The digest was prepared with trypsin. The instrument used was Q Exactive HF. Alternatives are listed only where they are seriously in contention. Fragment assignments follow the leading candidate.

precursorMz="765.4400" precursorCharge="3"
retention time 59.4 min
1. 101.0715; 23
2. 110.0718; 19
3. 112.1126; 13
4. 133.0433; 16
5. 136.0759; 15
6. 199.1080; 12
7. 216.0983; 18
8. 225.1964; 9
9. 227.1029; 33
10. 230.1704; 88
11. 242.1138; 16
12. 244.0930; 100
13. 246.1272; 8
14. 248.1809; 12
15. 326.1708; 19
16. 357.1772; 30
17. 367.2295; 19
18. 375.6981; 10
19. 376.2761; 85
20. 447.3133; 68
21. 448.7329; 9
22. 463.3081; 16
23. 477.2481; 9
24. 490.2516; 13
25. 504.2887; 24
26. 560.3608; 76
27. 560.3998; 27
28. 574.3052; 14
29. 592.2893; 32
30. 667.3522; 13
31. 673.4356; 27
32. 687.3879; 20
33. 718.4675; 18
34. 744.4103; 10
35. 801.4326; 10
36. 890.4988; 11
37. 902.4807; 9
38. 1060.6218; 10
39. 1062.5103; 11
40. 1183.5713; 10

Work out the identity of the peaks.
m/z 376.2761: y1
m/z 447.3133: y2
m/z 560.3998: y3
m/z 367.2295: b1
m/z 504.2887: b2
m/z 667.3522: b3
m/z 448.7329: b5(2+)
m/z 1183.5713: b8
m/z 592.2893: b8(2+)
m/z 375.6981: b4-H2O(2+)
m/z 490.2516: b6-H2O(2+)
m/z 326.1708: int(DLP)
m/z 101.0715: imm. Q
m/z 110.0718: imm. H
m/z 136.0759: imm. Y
m/z 230.1704: whole tag

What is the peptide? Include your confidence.
(tmt)-HHYTQTADLPEVLLAK(tmt), 0.99

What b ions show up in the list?
b1, b2, b3, b5 and b8.

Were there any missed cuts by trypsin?
It has none.